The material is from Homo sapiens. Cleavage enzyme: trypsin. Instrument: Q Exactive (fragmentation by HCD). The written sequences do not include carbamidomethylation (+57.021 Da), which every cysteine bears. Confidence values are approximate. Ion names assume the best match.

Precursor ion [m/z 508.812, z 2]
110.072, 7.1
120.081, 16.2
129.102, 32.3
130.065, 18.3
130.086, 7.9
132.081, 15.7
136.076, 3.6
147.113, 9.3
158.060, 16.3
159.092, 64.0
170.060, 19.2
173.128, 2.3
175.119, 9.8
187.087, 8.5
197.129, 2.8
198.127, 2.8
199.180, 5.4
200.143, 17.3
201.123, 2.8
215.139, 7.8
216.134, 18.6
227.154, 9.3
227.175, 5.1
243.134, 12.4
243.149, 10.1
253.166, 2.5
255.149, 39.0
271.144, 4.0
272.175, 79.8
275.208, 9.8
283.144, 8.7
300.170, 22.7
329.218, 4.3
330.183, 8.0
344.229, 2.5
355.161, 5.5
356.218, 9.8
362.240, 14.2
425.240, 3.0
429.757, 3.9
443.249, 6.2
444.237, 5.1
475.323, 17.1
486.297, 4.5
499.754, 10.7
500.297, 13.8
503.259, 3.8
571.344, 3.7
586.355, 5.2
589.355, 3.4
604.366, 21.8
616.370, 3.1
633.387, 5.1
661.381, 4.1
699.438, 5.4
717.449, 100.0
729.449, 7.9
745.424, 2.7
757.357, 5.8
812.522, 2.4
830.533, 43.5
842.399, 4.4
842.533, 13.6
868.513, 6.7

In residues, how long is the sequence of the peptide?
It has 8 residues.

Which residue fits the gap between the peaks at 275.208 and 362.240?
The separation is 87.032, consistent with serine (S) at residue mass 87.032.

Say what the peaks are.
129.10 is y1-H2O, 130.09 is y1-NH3, 147.11 is y1, 159.09 is immonium W, 173.13 is internal LS-CO, 199.18 is internal LL-CO, 201.12 is internal LS, 215.14 is internal LE-CO, 216.13 is internal SK, 227.18 is internal LL, 243.13 is internal LE, 272.18 is a2, 275.21 is y2, 300.17 is b2, 329.22 is internal LSK, 344.23 is y3-H2O, 356.22 is internal LLE, 362.24 is y3, 443.25 is internal LELS, 475.32 is y4, 500.30 is precursor-NH3 2+, 586.36 is y5-H2O, 604.37 is y5, 699.44 is y6-H2O, 717.45 is y6, 812.52 is y7-H2O, 830.53 is y7

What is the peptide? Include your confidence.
{"WLLELSKK": "firm"}

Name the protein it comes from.
Glycogen debranching enzyme (AGL, P35573), residues 1296 to 1303.

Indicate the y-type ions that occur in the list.
y1, y2, y3, y4, y5, y6 and y7.

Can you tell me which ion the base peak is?
Peak at m/z 717.449, assigned y6: the last 6 residues (LELSKK), charge 1+.